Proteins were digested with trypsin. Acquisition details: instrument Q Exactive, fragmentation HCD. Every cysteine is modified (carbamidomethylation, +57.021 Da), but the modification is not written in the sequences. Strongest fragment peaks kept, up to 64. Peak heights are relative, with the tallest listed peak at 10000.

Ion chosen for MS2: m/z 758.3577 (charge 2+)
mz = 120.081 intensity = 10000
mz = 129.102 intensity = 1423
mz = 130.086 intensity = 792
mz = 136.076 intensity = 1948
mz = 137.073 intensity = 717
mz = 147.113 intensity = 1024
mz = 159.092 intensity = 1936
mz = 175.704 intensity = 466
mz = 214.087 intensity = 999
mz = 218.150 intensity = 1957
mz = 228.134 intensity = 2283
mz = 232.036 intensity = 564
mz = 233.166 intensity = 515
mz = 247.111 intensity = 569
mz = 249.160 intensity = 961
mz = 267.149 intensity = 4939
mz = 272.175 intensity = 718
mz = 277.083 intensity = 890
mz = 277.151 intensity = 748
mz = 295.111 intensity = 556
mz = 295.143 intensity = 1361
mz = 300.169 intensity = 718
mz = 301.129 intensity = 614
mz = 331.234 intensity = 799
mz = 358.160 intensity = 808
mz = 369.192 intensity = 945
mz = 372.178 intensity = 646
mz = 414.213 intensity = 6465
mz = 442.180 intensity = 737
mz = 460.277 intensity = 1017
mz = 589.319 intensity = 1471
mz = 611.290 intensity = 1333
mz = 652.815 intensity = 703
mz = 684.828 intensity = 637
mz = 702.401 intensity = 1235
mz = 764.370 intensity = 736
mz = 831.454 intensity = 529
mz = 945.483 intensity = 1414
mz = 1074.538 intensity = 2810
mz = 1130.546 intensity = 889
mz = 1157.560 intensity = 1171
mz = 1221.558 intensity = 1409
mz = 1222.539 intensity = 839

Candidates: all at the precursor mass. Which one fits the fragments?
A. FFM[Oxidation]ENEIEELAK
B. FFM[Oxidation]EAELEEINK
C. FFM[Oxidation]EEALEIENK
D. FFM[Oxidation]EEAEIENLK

Answer: A
Series b and y, matched ions: 14 for A, 8 for B, 8 for C and 8 for D.

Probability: 99%
Ion assignments: 147.113 [y1]; 218.150 [y2]; 331.234 [y3]; 460.277 [y4]; 589.319 [y5]; 702.401 [y6]; 831.454 [y7]; 945.483 [y8]; 1074.538 [y9]; 1221.558 [y10]; 611.290 [y10^2+]; 684.828 [y11^2+]; 295.143 [b2]; 442.180 [b3]; 129.102 [y1-H2O]; 130.086 [y1-NH3]; 267.149 [a2]; 277.083 [int M[Oxidation]E]; 295.111 [int FM[Oxidation]]; 372.178 [int EIE]; 120.081 [immonium F]